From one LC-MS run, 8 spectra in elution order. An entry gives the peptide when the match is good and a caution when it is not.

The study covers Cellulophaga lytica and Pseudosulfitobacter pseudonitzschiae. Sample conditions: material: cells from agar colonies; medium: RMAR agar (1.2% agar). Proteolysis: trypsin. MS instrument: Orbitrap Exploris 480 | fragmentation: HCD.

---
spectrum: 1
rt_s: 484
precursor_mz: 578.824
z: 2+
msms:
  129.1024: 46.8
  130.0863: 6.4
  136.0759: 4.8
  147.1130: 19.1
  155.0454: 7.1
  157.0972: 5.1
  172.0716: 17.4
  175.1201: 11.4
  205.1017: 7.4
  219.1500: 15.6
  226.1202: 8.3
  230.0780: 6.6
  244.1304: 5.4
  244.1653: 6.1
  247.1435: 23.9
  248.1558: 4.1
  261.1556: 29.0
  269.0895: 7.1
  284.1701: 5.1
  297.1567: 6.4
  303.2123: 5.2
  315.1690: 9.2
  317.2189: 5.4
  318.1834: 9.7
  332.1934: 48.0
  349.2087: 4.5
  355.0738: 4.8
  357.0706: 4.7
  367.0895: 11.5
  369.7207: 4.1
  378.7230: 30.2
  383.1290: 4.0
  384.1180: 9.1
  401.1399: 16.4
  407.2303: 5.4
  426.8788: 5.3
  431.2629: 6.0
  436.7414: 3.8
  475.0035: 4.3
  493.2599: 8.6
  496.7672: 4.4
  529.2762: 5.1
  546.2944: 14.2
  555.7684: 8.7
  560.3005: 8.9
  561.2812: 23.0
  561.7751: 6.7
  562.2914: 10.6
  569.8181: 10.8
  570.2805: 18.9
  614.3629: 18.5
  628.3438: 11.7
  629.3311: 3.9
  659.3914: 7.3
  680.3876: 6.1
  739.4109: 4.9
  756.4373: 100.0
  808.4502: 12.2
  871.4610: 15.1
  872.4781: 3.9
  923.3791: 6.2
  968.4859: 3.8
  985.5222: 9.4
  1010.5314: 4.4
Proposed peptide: RPQANLQTTK [0.50]
Fragment annotation:
m/z 129.1024: y1-H2O
m/z 130.0863: y1-NH3
m/z 147.1130: y1
m/z 248.1558: y2
m/z 349.2087: y3
m/z 496.7672: b9-H2O(2+)
m/z 569.8181: precursor-H2O(2+)
m/z 680.3876: b6
m/z 808.4502: b7
m/z 1010.5314: b9

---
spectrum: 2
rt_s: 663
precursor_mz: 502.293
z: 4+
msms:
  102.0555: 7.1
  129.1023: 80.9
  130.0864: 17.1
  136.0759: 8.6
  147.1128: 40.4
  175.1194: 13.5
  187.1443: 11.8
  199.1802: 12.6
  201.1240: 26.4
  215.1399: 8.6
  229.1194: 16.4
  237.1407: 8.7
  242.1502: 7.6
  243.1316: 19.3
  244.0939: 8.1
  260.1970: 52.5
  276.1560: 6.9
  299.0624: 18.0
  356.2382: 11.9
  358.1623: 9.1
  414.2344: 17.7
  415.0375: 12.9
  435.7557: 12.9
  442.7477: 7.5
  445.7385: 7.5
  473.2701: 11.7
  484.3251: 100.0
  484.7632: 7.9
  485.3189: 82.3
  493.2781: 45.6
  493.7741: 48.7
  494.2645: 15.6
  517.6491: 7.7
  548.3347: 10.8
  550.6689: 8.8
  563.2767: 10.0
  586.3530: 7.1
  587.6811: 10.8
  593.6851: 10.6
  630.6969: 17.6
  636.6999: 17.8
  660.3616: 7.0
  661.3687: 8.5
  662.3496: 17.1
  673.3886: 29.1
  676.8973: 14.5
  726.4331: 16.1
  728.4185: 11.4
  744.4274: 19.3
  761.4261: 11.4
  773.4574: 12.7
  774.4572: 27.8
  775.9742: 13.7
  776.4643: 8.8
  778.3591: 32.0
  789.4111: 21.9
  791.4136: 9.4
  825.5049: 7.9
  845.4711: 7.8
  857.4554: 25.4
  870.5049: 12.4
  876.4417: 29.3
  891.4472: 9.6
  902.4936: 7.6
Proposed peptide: no reliable match

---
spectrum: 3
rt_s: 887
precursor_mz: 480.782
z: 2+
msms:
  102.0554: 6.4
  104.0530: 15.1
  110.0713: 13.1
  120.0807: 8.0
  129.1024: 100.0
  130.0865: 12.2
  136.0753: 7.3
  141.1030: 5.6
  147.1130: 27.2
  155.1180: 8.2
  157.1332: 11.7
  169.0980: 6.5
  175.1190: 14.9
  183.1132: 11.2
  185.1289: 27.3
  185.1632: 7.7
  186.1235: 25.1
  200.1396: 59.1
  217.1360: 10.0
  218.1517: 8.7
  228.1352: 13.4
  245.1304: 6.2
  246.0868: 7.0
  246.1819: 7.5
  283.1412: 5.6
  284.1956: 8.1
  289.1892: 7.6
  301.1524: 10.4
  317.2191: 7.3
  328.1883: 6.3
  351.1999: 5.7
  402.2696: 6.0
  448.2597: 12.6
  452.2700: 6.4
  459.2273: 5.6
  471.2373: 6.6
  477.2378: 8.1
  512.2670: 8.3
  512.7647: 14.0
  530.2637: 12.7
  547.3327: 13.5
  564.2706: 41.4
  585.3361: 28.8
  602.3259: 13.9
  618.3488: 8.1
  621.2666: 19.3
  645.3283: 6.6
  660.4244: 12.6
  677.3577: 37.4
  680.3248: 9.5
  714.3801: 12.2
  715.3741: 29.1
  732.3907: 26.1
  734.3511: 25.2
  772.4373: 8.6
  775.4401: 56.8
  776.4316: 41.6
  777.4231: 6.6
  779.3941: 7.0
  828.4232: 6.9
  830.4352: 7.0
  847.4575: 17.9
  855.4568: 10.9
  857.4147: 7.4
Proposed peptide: IAVISSTNR [0.90]
Cleavages seen: 6 of 8; Stretches of unproven order: S6-N8
Fragment annotation:
m/z 157.1332: a2
m/z 175.1190: y1
m/z 185.1289: b2
m/z 284.1956: b3
m/z 459.2273: y4-H2O
m/z 477.2378: y4
m/z 564.2706: y5
m/z 677.3577: y6
m/z 776.4316: y7
m/z 830.4352: y8-NH3
m/z 847.4575: y8

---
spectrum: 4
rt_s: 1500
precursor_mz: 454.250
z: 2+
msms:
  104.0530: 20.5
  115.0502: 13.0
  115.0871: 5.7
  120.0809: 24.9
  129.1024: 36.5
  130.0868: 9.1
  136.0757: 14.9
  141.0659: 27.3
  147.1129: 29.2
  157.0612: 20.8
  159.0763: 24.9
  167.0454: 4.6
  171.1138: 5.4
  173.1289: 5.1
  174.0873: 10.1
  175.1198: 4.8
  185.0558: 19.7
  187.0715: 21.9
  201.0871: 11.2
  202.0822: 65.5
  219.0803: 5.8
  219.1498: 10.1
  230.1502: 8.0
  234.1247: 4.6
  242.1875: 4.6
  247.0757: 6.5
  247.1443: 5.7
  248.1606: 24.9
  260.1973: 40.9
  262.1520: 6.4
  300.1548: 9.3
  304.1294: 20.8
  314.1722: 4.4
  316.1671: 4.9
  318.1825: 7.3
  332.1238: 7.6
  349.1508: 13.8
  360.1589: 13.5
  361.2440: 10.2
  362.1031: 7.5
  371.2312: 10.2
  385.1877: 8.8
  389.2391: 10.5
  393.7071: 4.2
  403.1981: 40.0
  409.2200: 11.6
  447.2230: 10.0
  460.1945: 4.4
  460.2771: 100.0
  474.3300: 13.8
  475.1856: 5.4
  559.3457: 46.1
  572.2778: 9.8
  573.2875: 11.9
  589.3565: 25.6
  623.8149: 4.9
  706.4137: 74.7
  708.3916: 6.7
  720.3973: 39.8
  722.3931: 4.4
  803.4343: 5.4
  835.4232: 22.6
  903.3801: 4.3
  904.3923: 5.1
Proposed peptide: no reliable match

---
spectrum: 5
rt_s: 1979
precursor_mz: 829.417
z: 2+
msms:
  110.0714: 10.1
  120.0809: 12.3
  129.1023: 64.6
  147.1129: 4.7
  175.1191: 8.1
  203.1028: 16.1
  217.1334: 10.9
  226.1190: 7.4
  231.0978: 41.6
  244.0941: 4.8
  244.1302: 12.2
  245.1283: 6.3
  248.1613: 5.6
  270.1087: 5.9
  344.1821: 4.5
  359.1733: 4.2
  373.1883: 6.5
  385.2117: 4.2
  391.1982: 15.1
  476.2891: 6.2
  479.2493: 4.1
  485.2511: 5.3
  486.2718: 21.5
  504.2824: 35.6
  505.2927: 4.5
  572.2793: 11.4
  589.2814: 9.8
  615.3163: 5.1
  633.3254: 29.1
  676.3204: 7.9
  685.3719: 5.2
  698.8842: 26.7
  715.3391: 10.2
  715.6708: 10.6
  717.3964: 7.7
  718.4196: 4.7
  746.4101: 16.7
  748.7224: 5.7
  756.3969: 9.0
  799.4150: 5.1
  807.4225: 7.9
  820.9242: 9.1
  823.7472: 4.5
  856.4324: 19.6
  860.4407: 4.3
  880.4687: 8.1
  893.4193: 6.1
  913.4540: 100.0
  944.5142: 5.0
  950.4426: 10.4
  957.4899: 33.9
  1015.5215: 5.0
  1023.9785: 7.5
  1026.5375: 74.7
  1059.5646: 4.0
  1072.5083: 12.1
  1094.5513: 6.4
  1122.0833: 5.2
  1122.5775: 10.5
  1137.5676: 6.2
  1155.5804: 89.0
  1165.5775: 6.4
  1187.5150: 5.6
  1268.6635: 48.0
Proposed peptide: unidentified

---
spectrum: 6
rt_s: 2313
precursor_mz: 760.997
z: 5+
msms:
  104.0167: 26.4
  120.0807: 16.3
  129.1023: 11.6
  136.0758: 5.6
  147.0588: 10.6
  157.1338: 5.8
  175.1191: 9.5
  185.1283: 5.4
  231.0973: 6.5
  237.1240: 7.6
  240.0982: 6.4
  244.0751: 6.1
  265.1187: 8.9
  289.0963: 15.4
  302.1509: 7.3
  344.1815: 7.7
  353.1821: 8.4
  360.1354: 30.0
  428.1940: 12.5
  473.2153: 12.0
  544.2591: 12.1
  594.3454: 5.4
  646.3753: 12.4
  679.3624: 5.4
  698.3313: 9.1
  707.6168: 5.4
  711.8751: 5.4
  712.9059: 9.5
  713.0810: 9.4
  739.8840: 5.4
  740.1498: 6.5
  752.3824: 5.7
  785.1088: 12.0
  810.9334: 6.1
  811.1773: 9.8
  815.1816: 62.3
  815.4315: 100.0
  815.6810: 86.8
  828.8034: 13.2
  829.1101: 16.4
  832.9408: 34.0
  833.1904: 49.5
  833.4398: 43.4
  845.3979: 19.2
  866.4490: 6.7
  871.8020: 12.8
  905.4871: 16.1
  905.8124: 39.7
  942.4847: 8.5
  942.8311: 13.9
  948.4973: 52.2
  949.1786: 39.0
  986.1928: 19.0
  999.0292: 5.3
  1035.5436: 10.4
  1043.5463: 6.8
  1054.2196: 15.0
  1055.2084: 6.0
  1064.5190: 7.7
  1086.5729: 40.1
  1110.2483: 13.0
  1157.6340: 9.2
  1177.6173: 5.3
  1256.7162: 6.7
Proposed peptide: unassigned

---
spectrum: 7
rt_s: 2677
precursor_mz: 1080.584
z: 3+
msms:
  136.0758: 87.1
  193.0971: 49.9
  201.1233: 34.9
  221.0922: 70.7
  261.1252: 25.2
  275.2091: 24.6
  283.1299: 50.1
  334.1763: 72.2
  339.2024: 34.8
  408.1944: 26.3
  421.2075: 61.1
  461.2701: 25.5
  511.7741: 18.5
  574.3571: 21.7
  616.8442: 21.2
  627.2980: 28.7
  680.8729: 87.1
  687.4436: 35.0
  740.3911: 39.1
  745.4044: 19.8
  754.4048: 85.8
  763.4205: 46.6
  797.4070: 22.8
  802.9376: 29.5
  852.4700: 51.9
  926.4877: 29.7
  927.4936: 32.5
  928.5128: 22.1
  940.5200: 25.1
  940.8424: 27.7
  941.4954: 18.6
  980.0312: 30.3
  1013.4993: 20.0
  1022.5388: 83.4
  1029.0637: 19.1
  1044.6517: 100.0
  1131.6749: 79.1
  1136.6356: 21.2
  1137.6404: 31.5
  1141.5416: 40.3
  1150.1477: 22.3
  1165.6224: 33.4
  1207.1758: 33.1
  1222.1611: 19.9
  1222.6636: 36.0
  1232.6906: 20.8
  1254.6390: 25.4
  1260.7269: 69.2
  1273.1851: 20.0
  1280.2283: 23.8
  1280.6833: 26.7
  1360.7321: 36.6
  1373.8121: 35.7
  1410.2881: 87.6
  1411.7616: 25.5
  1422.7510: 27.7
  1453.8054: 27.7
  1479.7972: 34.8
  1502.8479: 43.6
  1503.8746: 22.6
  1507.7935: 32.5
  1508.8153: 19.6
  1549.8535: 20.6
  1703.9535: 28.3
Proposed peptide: no confident match

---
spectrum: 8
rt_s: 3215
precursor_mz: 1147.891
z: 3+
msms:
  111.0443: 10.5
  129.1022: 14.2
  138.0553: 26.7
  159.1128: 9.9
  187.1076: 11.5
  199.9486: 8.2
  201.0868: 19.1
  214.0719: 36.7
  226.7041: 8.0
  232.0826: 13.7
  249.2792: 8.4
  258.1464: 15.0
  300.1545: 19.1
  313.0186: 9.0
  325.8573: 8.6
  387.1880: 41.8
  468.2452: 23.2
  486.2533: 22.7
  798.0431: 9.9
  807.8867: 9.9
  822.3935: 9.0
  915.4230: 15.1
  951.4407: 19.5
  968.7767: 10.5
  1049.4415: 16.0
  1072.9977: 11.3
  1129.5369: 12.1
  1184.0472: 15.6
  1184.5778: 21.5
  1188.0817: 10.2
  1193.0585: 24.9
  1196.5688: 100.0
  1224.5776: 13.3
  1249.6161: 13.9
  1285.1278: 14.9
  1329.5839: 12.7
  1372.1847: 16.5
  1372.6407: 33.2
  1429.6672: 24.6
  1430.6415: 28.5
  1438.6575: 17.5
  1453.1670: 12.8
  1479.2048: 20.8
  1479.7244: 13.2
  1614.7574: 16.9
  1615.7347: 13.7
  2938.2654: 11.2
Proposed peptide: SVAEVVDC[+71.0371]AIQEDVNAIAITSYQGGHNEYFK [0.90]
Fragment annotation:
m/z 129.1022: y1-H2O
m/z 159.1128: a2
m/z 187.1076: b2
m/z 258.1464: b3
m/z 300.1545: int VAE
m/z 387.1880: b4
m/z 468.2452: b5-H2O
m/z 486.2533: b5
m/z 807.8867: y14(2+)
m/z 951.4407: y8
m/z 1184.0472: y21-NH3(2+)
m/z 1329.5839: y11
m/z 1430.6415: b13
m/z 1614.7574: y14